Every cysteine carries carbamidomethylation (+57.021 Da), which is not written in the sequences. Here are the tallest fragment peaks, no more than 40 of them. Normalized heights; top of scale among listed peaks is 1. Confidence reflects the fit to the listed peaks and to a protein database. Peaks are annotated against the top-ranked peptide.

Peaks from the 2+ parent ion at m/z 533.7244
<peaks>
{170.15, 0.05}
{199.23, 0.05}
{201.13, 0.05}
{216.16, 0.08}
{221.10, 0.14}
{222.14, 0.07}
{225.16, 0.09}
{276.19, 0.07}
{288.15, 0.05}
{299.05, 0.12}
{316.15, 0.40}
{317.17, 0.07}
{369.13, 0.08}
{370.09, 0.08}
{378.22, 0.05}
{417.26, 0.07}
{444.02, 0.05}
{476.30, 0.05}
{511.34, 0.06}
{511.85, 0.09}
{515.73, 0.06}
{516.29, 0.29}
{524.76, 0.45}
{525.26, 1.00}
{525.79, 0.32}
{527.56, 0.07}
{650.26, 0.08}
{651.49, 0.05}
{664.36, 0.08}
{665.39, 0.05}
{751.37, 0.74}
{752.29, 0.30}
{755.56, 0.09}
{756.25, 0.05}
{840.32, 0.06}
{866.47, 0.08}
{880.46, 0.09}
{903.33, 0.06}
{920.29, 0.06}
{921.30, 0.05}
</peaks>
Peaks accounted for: 276.19 is y(2), 288.15 is a(2), 316.15 is b(2), 524.76 is precursor-H2O^2, 664.36 is y(5), 751.37 is y(6), 752.29 is y(6) M+1, 880.46 is y(7), 903.33 is b(7)-NH3, 920.29 is b(7)
Candidate sequences: {"WESDSWEK": "high"}
Chemical formula: C48H63N11O17 | Backbone bonds with an ion: 5 of 7 | Taxon: Prymnesium parvum | Precursor neutral mass: 1065.434 Da | Residues the ladder does not order: D4-W6

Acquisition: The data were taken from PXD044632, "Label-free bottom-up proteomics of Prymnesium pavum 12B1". In terms of species, the sample is from Prymnesium parvum. The sample: strain: 12B1; material: lyophilized cell pellet; extract: tryptic peptides (urea/SDS lysate). Protein cleavage by trypsin. The instrument was Orbitrap Fusion, and the fragmentation method was CID. Low-resolution MS/MS; allow 0.5 m/z on fragment masses.